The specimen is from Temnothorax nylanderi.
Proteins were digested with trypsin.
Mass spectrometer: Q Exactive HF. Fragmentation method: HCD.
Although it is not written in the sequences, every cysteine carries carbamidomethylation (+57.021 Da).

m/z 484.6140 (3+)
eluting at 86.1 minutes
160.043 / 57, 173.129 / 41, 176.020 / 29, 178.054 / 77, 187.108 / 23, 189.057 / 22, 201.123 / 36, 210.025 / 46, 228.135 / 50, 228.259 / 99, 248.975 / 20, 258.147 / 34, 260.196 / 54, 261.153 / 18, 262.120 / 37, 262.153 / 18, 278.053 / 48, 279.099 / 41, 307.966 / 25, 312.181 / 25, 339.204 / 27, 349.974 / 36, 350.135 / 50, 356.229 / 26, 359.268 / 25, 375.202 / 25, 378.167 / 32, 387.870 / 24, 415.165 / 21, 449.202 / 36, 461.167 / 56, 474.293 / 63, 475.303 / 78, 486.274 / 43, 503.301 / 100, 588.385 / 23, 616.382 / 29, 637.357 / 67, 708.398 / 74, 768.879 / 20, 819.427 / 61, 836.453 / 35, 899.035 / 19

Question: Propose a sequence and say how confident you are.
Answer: KINFIQAYDVLK [0.99]

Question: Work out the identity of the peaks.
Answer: [(260.196, "y2 +LK"), (359.268, "y3 +V"), (474.293, "y4 +D"), (637.357, "y5 +Y"), (708.398, "y6 +A"), (836.453, "y7 +Q"), (356.229, "b3 +KIN"), (503.301, "b4 +F"), (616.382, "b5 +I"), (819.427, "y7-NH3"), (339.204, "b3-NH3"), (486.274, "b4-NH3"), (475.303, "a4"), (588.385, "a5"), (350.135, "int AYD"), (375.202, "int INF"), (378.167, "int YDV"), (449.202, "int AYDV")]

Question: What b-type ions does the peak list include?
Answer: b3, b4 and b5.

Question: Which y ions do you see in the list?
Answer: y2, y3, y4, y5, y6 and y7.